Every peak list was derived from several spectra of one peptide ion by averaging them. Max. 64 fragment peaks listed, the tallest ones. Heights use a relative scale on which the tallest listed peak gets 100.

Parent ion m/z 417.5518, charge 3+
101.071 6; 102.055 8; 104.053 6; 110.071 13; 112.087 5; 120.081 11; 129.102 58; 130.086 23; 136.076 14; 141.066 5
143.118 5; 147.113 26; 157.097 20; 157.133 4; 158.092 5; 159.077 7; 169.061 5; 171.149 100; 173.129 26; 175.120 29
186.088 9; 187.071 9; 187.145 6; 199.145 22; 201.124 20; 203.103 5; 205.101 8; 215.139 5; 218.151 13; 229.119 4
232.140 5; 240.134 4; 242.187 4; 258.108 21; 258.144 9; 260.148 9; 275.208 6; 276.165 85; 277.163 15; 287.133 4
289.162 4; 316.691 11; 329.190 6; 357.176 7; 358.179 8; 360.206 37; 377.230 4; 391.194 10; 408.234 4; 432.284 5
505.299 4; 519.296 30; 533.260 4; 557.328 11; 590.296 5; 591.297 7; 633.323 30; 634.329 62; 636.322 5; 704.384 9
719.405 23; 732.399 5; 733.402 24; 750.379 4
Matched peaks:
  147.11 y1 +K
  275.21 y2 +K
  505.30 y4 +TE
  750.38 y6 +NM
  203.10 b2 +TT
  129.10 y1-H2O
  130.09 y1-NH3
  101.07 Q immonium
  102.06 E immonium
  104.05 M immonium
Best match: TTGQLNMTEKK
Estimated probability: 90%
Modifications: none; Elemental formula: C51H91N15O19S; Theoretical neutral mass: 1249.6336 Da; Backbone bonds with an ion: 5 of 10; Residues the ladder does not order: G3-L5, N6-M7, T8-E9

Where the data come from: This sample is of Escherichia coli origin. Precursor fragmentation: HCD.